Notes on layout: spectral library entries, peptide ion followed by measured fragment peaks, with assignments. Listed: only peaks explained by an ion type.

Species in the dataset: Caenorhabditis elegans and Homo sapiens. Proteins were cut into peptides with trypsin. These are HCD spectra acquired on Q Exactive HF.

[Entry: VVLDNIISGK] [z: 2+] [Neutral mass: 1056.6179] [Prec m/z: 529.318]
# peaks
<84.081, 120> [immonium K-NH3]
<86.097, 999> [immonium L/I]
<87.056, 44> [immonium N]
<129.102, 155> [y1-H2O]
<130.086, 83> [y1-NH3]
<147.113, 169> [y1]
<171.149, 884> [a2]
<187.108, 38> [y2-NH3]
<199.144, 286> [b2]
<204.135, 86> [y2]
<291.167, 253> [y3]
<343.161, 217> [internal LDN]
<404.250, 162> [y4]
<428.251, 71> [internal NIIS]
<456.246, 132> [internal LDNI]
<631.380, 79> [y6]
<746.405, 111> [y7]
<859.489, 224> [y8]
Est. probability: 0.99